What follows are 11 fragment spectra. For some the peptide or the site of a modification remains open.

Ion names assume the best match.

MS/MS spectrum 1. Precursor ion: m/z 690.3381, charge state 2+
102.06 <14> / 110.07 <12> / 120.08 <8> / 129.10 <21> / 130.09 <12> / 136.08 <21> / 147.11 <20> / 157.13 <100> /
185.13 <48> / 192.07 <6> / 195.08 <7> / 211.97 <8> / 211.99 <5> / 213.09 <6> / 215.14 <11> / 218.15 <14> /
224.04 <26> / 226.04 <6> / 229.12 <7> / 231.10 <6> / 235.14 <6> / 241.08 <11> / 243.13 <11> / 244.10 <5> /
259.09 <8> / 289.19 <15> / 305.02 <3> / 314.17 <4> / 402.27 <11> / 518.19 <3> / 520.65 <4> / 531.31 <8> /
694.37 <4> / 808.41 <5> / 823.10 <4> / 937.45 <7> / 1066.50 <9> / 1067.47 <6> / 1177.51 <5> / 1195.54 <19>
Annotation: 147.11: y1 +K, 218.15: y2 +A, 289.19: y3 +A, 402.27: y4 +L, 531.31: y5 +E, 694.37: y6 +Y, 808.41: y7 +N, 1066.50: y9 +EE, 1195.54: y10 +E, 185.13: b2 +AL, 314.17: b3 +E, 129.10: y1-H2O, 130.09: y1-NH3, 157.13: a2, 215.14: internal LE-CO, 231.10: internal EE-CO, 241.08: internal EE-H2O, 243.13: internal LE, 259.09: internal EE, 102.06: E immonium, 136.08: Y immonium
Call: ALEEENYELAAK
Assignment confidence: 0.99
Formula: C60H94N14O23 | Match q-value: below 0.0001 | Source protein: ATP-dependent Clp protease ATP-binding subunit ClpE (clpE, O31673) | Position in protein: 338-349 | Species: Bacillus subtilis

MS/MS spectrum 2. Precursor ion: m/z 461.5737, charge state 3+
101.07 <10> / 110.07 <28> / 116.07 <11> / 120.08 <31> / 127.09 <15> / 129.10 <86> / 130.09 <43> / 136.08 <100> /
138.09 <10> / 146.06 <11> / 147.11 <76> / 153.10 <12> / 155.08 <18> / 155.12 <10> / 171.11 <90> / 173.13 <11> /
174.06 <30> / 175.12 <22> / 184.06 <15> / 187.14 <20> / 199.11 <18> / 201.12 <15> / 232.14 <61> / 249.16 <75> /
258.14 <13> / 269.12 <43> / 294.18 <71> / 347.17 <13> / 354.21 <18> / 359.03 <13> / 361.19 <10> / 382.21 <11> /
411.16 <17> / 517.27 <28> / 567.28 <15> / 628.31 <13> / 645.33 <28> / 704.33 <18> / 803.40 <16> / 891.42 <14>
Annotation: 147.11: y1 +K, 294.18: y2 +F, 567.28: y5 +TGD, 704.33: y6 +H, 803.40: y7 +V, 199.11: b2 +TP, 129.10: y1-H2O, 130.09: y1-NH3, 171.11: a2, 269.12: internal PGN, 382.21: internal PGNI, 411.16: internal HTGD, 110.07: H immonium, 120.08: F immonium
Call: TPPGNIVHTGDFK
Assignment confidence: 0.99
Formula: C62H95N17O19 | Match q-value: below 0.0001 | Source protein: Ribonuclease J1 (rnjA, Q45493) | Position in protein: 154-166 | Species: Bacillus subtilis

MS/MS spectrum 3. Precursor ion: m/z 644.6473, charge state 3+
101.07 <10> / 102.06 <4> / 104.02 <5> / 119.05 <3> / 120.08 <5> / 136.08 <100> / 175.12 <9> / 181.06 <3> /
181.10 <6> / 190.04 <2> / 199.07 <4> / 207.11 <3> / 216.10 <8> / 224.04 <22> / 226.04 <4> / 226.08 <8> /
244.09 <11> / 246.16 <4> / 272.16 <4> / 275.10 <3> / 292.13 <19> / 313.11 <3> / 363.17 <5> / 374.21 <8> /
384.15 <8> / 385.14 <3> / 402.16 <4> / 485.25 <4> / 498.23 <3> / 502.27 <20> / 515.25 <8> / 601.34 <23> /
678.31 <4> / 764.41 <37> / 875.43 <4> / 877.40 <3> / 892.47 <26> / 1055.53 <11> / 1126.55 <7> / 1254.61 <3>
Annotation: 175.12: y1 +R, 246.16: y2 +A, 374.21: y3 +Q, 502.27: y4 +Q, 601.34: y5 +V, 764.41: y6 +Y, 892.47: y7 +Q, 1055.53: y8 +Y, 1126.55: y9 +A, 244.09: b2 +NE, 402.16: b4 +SA, 515.25: b5 +L, 678.31: b6 +Y, 877.40: b8 +QA, 485.25: y4-NH3, 875.43: y7-NH3, 226.08: b2-H2O, 313.11: b3-H2O, 384.15: b4-H2O, 216.10: a2, 272.16: internal SAL, 292.13: internal YQ, 363.17: internal YQA, 101.07: Q immonium, 102.06: E immonium, 136.08: Y immonium
Call: NESALYQAYQYVQQAR
Assignment confidence: 0.99
Formula: C85H126N24O28 | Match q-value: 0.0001 | Source protein: Chromosome partition protein Smc (smc, P51834) | Position in protein: 472-487 | Species: Bacillus subtilis

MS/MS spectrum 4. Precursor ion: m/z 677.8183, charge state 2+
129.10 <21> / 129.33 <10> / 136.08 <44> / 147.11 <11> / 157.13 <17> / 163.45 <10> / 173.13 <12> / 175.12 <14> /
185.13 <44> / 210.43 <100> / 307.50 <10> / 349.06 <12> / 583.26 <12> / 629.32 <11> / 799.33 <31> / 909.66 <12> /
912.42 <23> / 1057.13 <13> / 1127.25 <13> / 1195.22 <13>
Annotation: 175.12: y1 +R, 583.26: y4 +C[+71.0371]SF, 799.33: y6 +TD, 912.42: y7 +L, 185.13: b2 +LA, 157.13: a2
Call: LAEELTDC[+71.0371]SFR
Assignment confidence: 0.90
Source protein: Uncharacterized EAL-domain containing protein YkuI (ykuI, O35014) | Position in protein: 301-311 | Species: Bacillus subtilis

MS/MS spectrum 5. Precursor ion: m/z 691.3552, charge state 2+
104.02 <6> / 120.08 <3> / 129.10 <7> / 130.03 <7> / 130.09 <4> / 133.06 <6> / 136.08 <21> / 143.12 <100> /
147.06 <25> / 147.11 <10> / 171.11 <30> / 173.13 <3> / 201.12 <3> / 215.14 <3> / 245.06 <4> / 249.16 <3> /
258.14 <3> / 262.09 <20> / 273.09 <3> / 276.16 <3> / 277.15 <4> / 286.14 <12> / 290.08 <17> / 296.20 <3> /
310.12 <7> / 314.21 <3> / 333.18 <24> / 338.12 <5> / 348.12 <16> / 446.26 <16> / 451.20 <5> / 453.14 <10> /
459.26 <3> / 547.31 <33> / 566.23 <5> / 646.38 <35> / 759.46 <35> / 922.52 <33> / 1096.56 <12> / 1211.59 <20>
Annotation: 147.11: y1 +K, 276.16: y2 +E, 333.18: y3 +G, 446.26: y4 +L, 547.31: y5 +T, 646.38: y6 +V, 759.46: y7 +I, 922.52: y8 +Y, 1096.56: y9 +C[+71.0371], 1211.59: y10 +D, 171.11: b2 +GI, 286.14: b3 +D, 129.10: y1-H2O, 130.09: y1-NH3, 143.12: a2, 258.14: a3, 173.13: internal VT-CO, 201.12: internal VT, 215.14: internal TL, 249.16: internal YI-CO, 262.09: internal DC[+71.0371]-CO, 277.15: internal YI, 290.08: internal DC[+71.0371], 296.20: internal IVT-H2O, 310.12: internal C[+71.0371]Y-CO, 314.21: internal IVT, 338.12: internal C[+71.0371]Y, 451.20: internal C[+71.0371]YI, 453.14: internal DC[+71.0371]Y, 566.23: internal IDC[+71.0371]Y, 136.08: Y immonium
Call: GIDC[+71.0371]YIVTLGEK
Assignment confidence: 0.90
Source protein: Histidine--tRNA ligase (hisS, O32039) | Position in protein: 329-340 | Species: Bacillus subtilis

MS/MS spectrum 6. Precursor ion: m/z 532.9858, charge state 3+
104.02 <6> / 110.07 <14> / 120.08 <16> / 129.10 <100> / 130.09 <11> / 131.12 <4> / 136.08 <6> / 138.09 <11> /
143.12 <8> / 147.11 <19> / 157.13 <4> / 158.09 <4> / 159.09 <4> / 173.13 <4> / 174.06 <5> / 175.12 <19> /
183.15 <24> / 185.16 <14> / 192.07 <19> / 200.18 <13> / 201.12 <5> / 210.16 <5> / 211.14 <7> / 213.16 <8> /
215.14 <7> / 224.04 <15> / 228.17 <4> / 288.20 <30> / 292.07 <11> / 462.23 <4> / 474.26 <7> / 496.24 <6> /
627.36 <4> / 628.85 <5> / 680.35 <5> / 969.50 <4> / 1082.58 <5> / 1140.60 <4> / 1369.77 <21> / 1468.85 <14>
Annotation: 175.12: y1 +R, 288.20: y2 +L, 474.26: y4 +GE, 628.85: y11++, 1369.77: y12 +I, 1468.85: y13 +V, 228.17: b2 +KV, 158.09: y1-NH3, 969.50: y8-H2O, 1140.60: y10-NH3, 210.16: b2-H2O, 211.14: b2-NH3, 200.18: a2
Call: KVIVLGEIRDGELR
Assignment confidence: 0.90
Formula: C70H125N21O21 | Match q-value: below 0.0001 | Source protein: Electron transfer flavoprotein subunit alpha (etfA, P94551) | Position in protein: 4-17 | Species: Bacillus subtilis

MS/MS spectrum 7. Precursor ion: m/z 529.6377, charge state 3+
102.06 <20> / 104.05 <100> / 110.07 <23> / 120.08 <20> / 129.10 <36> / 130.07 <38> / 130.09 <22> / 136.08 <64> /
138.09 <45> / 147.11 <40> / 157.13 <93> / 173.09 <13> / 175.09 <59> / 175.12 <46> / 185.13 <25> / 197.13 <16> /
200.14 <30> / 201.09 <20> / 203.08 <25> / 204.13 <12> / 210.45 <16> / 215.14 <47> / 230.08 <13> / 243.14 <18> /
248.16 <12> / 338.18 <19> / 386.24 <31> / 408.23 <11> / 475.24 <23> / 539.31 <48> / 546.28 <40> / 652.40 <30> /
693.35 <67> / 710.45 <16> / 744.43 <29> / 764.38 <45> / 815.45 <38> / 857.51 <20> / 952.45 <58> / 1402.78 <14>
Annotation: 147.11: y1 +K, 386.24: y4 +PAA, 710.45: y7 +PKV, 1402.78: y13, 185.13: b2 +AL, 129.10: y1-H2O, 130.09: y1-NH3, 200.14: y2-H2O, 157.13: a2, 110.07: H immonium
Call: ALNDVLNHPKVPAAK
Assignment confidence: 0.90
Formula: C71H119N21O20 | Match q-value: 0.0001 | Source protein: ATP synthase subunit delta (atpH, P37811) | Position in protein: 43-57 | Species: Bacillus subtilis

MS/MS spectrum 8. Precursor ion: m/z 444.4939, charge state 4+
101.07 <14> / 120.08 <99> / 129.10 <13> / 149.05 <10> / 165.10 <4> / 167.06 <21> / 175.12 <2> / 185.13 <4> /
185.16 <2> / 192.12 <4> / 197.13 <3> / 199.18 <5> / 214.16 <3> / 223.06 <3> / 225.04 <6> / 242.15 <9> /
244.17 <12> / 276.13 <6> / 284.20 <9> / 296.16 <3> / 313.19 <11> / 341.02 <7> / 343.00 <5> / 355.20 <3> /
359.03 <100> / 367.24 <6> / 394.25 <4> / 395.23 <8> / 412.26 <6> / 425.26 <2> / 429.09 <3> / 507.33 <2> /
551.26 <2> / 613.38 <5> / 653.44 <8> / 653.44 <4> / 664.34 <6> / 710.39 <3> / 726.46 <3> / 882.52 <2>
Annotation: 244.17: y2 +PK, 882.52: b7, 129.10: y1-H2O, 355.20: y3-H2O, 101.07: Q immonium
Call: KRNEILQLM[+15.9949]M[+15.9949]IEPK
Assignment confidence: 0.60

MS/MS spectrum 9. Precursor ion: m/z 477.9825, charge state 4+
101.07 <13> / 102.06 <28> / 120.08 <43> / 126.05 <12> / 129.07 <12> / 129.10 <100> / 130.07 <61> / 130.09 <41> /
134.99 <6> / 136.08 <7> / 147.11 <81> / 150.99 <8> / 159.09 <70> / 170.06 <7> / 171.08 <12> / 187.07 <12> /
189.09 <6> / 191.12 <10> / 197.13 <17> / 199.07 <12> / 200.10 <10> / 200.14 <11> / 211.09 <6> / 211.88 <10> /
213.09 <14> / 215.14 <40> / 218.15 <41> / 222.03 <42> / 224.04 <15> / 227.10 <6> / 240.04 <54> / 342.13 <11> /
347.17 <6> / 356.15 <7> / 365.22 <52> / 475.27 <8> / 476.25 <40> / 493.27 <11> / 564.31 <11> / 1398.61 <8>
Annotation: 147.11: y1 +K, 218.15: y2 +A, 365.22: y3 +F, 493.27: y4 +Q, 564.31: y5 +A, 129.10: y1-H2O, 130.09: y1-NH3, 200.14: y2-H2O, 475.27: y4-H2O, 476.25: y4-NH3, 199.07: b2-H2O, 102.06: a1, 189.09: a2, 187.07: internal GE, 200.10: internal AQ, 347.17: internal AQF, 101.07: Q immonium, 120.08: F immonium, 159.09: W immonium
Call: ESGEKKEQEWNAQFAK
Assignment confidence: 0.90
Formula: C83H125N23O29 | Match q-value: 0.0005 | Source protein: Transketolase (tkt, P45694) | Position in protein: 302-317 | Species: Bacillus subtilis

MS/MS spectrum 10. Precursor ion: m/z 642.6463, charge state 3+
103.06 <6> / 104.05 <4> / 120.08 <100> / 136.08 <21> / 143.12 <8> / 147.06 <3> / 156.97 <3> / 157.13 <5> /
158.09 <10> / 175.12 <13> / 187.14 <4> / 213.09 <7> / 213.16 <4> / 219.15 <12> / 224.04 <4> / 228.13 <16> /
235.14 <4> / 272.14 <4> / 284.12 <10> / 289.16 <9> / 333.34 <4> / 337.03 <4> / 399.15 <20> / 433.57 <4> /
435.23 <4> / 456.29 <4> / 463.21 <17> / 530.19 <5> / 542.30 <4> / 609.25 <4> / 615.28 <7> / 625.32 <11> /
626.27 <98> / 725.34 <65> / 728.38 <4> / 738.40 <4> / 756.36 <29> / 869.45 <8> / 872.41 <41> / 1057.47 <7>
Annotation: 175.12: y1 +R, 289.16: y2 +N, 463.21: y3 +C[+71.0371], 626.27: y4 +Y, 725.34: y5 +V, 872.41: y6 +F, 530.19: b5, 756.36: b7 +LL, 869.45: b8 +I, 158.09: y1-NH3, 272.14: y2-NH3, 213.09: internal PD, 228.13: internal IN, 284.12: internal PDA, 399.15: internal PDAD, 625.32: internal PDADLL, 104.05: M immonium, 120.08: F immonium, 136.08: Y immonium
Call: MPDADLLINAFVYC[+71.0371]NR
Assignment confidence: 0.90
Source protein: Putative aspartate aminotransferase YhdR (yhdR, O07587) | Position in protein: 261-276 | Species: Bacillus subtilis

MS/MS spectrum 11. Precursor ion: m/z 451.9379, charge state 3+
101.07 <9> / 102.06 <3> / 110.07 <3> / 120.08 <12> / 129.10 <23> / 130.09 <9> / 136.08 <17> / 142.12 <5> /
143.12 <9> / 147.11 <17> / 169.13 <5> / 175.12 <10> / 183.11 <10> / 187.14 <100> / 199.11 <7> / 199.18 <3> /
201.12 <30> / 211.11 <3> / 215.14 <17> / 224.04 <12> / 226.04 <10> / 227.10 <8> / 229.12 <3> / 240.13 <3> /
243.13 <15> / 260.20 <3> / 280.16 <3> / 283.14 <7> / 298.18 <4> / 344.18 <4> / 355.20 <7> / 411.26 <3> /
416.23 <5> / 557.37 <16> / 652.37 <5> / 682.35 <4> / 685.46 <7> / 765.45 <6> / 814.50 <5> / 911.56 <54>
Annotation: 147.11: y1 +K, 260.20: y2 +I, 187.14: y3++ +L, 557.37: y5 +PS, 685.46: y6 +K, 814.50: y7 +E, 911.56: y8 +P, 215.14: b2 +TL, 344.18: b3 +E, 129.10: y1-H2O, 130.09: y1-NH3, 183.11: internal SL-H2O, 199.11: internal PE-CO, 201.12: internal SL, 211.11: internal EV-H2O, 227.10: internal PE, 229.12: internal EV, 243.13: internal LE, 280.16: internal PSL-H2O, 298.18: internal PSL, 355.20: internal PEK, 411.26: internal PSLI, 652.37: internal PEKPSL, 102.06: E immonium
Call: TLEVPEKPSLIK
Assignment confidence: 0.99
Formula: C62H108N14O19 | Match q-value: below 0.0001 | Source protein: Isochorismate synthase DhbC (dhbC, P45744) | Position in protein: 263-274 | Species: Bacillus subtilis

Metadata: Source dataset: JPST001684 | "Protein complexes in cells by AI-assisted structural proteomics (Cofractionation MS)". The sample was taken from Bacillus subtilis subsp. subtilis str. 168. Digestion of the proteins employed trypsin. The spectra were recorded on Q Exactive.